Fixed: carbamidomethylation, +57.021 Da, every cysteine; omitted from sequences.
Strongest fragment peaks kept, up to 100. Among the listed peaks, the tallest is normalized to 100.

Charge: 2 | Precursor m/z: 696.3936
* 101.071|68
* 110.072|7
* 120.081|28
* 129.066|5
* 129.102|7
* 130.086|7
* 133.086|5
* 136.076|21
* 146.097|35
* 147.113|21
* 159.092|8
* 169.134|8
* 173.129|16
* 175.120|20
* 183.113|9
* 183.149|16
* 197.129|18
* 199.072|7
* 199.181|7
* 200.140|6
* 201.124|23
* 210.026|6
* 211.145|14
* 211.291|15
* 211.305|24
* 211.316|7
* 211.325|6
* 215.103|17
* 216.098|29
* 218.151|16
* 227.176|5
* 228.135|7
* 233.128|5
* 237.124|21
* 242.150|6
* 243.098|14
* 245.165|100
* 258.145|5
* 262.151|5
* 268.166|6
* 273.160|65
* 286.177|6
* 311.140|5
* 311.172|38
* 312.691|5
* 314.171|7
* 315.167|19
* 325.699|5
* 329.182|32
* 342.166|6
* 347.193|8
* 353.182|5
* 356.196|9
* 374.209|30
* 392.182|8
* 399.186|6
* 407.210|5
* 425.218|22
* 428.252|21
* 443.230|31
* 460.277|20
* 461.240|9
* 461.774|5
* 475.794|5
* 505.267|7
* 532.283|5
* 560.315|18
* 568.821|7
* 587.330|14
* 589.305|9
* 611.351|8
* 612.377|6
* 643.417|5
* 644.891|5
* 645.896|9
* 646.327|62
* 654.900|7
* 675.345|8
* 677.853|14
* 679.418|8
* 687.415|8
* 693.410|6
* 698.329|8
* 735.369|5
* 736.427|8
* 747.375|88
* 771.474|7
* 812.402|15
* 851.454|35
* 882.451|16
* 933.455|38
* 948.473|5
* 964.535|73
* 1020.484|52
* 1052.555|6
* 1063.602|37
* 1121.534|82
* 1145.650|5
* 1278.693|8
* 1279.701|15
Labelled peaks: 101.071 [immonium Q]; 129.102 [y1-H2O]; 130.086 [y1-NH3]; 136.076 [immonium Y]; 147.113 [y1]; 173.129 [a2]; 183.113 [b2-H2O]; 200.140 [y2-H2O]; 201.124 [b2]; 218.151 [y2]; 311.172 [b3-H2O]; 314.171 [int LEA]; 315.167 [int SQV]; 329.182 [b3]; 347.193 [y3]; 392.182 [int IDY]; 428.252 [b4]; 460.277 [y4]; 505.267 [int IDYL]; 587.330 [y10-H2O(2+)]; 736.427 [y6]; 851.454 [y7]; 964.535 [y8]; 1063.602 [y9]; 1278.693 [y11]
Best candidate: ISQVIDYLLEAK (99%)
Molecular formula: C64H106N14O20
Mass error: +1.3 ppm
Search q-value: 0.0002
Protein: Slr1474 protein (slr1474, P74160)
Protein's organism: Synechocystis sp.
Precursor neutral mass: 1390.773 Da
Stretches of unproven order: Y7-L8

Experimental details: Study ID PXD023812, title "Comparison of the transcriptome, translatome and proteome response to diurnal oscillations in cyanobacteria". The sample derives from Synechocystis sp. PCC 6803 substr. GT-I. Conditions of this sample: strain: PCC 6803 substrain GT-I; material: cells; medium: BG-11; setting: turbidostat photobioreactor, artificial day-night light regime, 7% CO2. Cleavage enzyme: trypsin. Acquisition: HCD on Q Exactive HF.